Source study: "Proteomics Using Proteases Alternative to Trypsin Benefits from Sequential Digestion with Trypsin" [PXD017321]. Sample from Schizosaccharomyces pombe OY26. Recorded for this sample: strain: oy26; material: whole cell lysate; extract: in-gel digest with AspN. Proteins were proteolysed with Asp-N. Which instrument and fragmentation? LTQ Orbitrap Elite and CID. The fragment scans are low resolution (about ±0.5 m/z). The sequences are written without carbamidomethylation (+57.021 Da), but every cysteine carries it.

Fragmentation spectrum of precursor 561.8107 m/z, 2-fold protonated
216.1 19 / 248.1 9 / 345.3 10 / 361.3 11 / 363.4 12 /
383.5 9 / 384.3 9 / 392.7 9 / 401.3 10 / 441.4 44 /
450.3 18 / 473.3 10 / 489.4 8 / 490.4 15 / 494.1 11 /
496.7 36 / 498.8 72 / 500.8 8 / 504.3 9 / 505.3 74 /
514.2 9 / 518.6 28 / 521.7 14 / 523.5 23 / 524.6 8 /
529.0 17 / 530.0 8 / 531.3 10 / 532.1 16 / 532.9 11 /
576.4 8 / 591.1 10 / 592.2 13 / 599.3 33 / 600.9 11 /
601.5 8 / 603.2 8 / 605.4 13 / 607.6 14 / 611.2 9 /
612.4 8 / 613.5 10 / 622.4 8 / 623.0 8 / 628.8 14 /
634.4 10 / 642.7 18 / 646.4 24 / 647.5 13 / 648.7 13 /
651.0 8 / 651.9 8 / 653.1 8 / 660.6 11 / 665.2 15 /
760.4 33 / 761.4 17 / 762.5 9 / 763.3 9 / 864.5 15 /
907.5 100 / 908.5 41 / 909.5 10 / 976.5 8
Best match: SKFNVGEITK
Match confidence: 99%
PTMs: none
Molecular formula: C50H83N13O16
Precursor mass error: -1.1 ppm
Bonds covered: 9 of 9
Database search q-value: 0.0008
Neutral mass: 1121.607 Da
Cleavage: one end was not made by the enzyme
Peak assignments:
216.1	b2
248.1	y2
345.3	b3-H2O
361.3	y3
473.3	y4-NH3
490.4	y4
518.6	y9^2+
576.4	b5
646.4	y6
647.5	y6 M+1
760.4	y7
761.4	y7 M+1
907.5	y8
908.5	y8 M+1
976.5	b9